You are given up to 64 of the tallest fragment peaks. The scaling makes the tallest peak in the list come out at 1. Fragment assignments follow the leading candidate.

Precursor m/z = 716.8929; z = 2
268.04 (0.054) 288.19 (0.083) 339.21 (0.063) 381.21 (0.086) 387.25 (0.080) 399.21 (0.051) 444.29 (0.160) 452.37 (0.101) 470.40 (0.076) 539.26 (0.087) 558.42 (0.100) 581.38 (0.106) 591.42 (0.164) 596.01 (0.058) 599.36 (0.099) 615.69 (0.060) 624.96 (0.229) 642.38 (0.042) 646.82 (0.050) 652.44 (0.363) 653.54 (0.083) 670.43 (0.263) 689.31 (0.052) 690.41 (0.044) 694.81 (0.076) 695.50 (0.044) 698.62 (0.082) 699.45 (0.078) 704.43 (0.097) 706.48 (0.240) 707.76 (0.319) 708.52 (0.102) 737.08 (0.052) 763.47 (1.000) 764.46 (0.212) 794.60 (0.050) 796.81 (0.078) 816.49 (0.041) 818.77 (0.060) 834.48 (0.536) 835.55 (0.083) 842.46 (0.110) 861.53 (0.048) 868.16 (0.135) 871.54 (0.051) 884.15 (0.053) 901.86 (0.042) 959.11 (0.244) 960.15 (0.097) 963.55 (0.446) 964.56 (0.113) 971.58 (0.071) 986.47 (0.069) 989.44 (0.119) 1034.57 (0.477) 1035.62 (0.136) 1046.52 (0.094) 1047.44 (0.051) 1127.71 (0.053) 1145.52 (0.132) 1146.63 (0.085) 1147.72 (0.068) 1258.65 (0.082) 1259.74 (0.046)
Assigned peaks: 288.19 (y2 +IR), 387.25 (y3 +V), 444.29 (y4 +G), 591.42 (y5 +F), 706.48 (y6 +D), 763.47 (y7 +G), 834.48 (y8 +A), 963.55 (y9 +E), 1034.57 (y10 +A), 624.96 (y12 2+ +TI), 399.21 (b4), 470.40 (b5 +A), 599.36 (b6 +E), 670.43 (b7 +A), 842.46 (b9 +GD), 989.44 (b10 +F), 1046.52 (b11 +G), 1145.52 (b12 +V), 1258.65 (b13 +I), 689.31 (y6-NH3), 816.49 (y8-H2O), 381.21 (b4-H2O), 452.37 (b5-H2O), 581.38 (b6-H2O), 652.44 (b7-H2O), 971.58 (b10-H2O), 1127.71 (b12-H2O), 642.38 (a7), 707.76 (precursor-H2O 2+), 653.54 (b7-H2O isotope), 764.46 (y7 isotope), 835.55 (y8 isotope), 964.56 (y9 isotope), 1035.62 (y10 isotope), 1047.44 (b11 isotope), 1146.63 (b12 isotope), 1259.74 (b13 isotope)
What it could be: {"ALTIAEAGDFGVIR": "99%"}
Elemental formula: C64H105N17O20
Calculated monoisotopic mass: 1431.7722 Da
Precursor error: -0.6 ppm
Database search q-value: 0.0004
Precursor neutral mass: 1431.771 Da

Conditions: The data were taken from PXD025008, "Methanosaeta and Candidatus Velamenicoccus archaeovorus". Conditions of this sample: run type: fraction series; organism: Methanosaeta and Candidatus Velamenicoccus archaeovorus (enrichment culture); material: cells; medium: methanogenic medium with limonene as carbon source; fraction: gel slice 10. Proteins were digested with trypsin. Spectra were recorded on LTQ Orbitrap Velos using CID fragmentation. Low-resolution MS/MS; allow 0.5 m/z on fragment masses.